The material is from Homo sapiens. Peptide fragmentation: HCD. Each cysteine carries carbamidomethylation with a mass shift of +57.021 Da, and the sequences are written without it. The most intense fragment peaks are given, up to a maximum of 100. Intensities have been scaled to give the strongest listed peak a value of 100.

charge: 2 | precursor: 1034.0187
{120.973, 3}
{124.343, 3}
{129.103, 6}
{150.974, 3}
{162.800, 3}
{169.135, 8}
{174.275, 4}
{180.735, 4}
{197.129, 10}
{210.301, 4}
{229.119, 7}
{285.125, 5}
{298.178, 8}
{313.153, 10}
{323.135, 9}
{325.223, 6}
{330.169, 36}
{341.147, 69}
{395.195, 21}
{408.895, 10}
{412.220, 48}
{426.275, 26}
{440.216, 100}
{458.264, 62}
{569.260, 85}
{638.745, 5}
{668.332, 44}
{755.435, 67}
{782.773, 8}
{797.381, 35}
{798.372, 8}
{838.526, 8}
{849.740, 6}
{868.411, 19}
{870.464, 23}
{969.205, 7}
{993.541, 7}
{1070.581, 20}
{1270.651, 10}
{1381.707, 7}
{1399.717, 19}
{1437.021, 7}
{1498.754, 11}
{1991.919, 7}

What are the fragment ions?
330.169 = y3 | 458.264 = y4 | 755.435 = y7 | 870.464 = y8 | 1070.581 = y10 | 1270.651 = y12 | 1399.717 = y13 | 341.147 = b4 | 440.216 = b5 | 569.260 = b6 | 668.332 = b7 | 797.381 = b8 | 868.411 = b9 | 1381.707 = y13-H2O | 323.135 = b4-H2O | 313.153 = a4 | 412.220 = a5 | 169.135 = internal PV-CO | 197.129 = internal PV | 229.119 = internal VE | 298.178 = internal PTV | 325.223 = internal VKP | 426.275 = internal PTVK

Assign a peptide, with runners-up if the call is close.
[-17.0265]-QGTAVEVEAESLDPTVKPVD
Estimated probability: 0.99
Could also be: none

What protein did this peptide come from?
Nuclear autoantigenic sperm protein (NASP, P49321), residues 289 to 308.

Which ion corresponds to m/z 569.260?
Peak m/z 569.260 -> b6: the first 6 residues (QGTAVE), charge 1+.

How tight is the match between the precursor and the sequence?
The deviation from the calculated m/z of 1034.0100 is +8.4 ppm.

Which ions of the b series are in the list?
b4, b5, b6, b7, b8 and b9.